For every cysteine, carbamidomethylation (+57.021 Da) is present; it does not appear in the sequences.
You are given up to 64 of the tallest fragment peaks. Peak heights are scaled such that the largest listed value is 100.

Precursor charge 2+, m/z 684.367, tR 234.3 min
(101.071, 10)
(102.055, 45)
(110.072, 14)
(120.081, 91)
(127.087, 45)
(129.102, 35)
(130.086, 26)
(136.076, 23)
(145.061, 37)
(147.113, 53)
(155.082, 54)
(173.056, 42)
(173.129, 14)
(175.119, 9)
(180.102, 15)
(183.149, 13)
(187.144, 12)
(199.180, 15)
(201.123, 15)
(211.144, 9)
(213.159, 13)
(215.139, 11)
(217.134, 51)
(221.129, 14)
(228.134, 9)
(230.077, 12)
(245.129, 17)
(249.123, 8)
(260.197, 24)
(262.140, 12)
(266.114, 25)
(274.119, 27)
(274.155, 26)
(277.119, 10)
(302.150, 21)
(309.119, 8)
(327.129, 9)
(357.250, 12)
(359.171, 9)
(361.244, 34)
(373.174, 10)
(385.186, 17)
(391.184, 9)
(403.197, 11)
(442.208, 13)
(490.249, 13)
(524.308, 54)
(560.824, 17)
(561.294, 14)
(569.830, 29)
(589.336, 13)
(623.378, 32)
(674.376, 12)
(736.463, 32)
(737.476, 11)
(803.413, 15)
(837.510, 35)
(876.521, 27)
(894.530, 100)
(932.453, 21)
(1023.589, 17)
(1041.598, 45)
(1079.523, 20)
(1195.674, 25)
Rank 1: (+43.01)-EGPFGTLVYTIK, 99%
Monoisotopic mass: 1366.7133 Da; Share of listed intensity explained: 73%; Backbone bonds with an ion: 11 of 11; Protein: Metalloproteinase inhibitor 3 (TIMP3, P35625); Position in protein: 54-65
Assigned peaks: 102.055 E immonium, 120.081 F immonium, 127.087 internal-GP-CO, 129.102 y1-H2O, 130.086 y1-NH3, 136.076 Y immonium, 145.061 a1, 147.113 y1, 155.082 internal-GP, 173.056 b1, 187.144 internal-TL-CO, 213.159 internal-LV, 215.139 internal-TL, 217.134 internal-PF-CO, 230.077 b2, 245.129 internal-PF, 260.197 y2, 302.150 internal-GPF, 309.119 b3-H2O, 327.129 b3, 359.171 internal-GPFG, 361.244 y3, 403.197 internal-PFGT, 524.308 y4, 560.824 y10-H2O++, 569.830 y10++, 589.336 y11-H2O++, 623.378 y5, 736.463 y6, 837.510 y7, 876.521 y8-H2O, 894.530 y8, 1023.589 y9-H2O, 1041.598 y9, 1195.674 y11

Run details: The sample was taken from Homo sapiens. Recorded for this sample: material: cell line; strain: SNU119. The digestion used trypsin. The fragmentation method was HCD.